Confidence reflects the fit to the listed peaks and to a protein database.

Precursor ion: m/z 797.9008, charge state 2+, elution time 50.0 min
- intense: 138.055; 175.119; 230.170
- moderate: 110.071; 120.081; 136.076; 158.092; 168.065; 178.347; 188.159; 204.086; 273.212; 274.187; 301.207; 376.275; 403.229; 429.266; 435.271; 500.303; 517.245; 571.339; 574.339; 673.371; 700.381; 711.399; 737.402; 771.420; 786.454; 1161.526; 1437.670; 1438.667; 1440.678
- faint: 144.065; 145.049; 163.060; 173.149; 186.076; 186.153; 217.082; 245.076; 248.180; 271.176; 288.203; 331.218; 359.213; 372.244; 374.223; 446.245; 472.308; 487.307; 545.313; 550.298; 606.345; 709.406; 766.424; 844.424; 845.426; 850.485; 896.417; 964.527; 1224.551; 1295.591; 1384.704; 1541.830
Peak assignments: y1+ 175.12, y2+ 288.20, y3+ 435.27, y4+ 550.30, b1+ 301.21, b2+ 372.24, b3+ 429.27, b4+ 500.30, b5+ 571.34, b6+ 700.38, y1-NH3+ 158.09, y2-NH3+ 271.18, a1+ 273.21, a4+ 472.31, immonium F 120.08, intact tag 230.17
Top candidate: (+229.16)-AAGAAESEEDFLR
Estimated probability: 99%
Alternatives: none in contention
PTMs: a TMT 6/10/11-plex tag on the N-terminus
Elemental formula: C65[13C]4H108N17[15N]O25
Monoisotopic mass: 1593.7838 Da
Precursor error: +2.1 ppm
Cleavages seen: 10 of 12
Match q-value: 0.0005
Protein: Tubulin polyglutamylase complex subunit 1 (TPGS1, Q6ZTW0)
Residues: 28-40
Residues whose order the peaks leave open: S7-E9

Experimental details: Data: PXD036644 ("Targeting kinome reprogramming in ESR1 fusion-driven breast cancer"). The study covers Homo sapiens and Mus musculus. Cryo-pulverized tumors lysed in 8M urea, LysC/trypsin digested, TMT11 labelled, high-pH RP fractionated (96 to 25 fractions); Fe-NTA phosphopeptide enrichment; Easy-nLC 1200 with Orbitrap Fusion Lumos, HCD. Recorded for this sample: material: patient-derived xenograft tumor; clinical group: ER-positive breast cancer; fraction: 05. The sample was digested using trypsin. Fragmentation by HCD.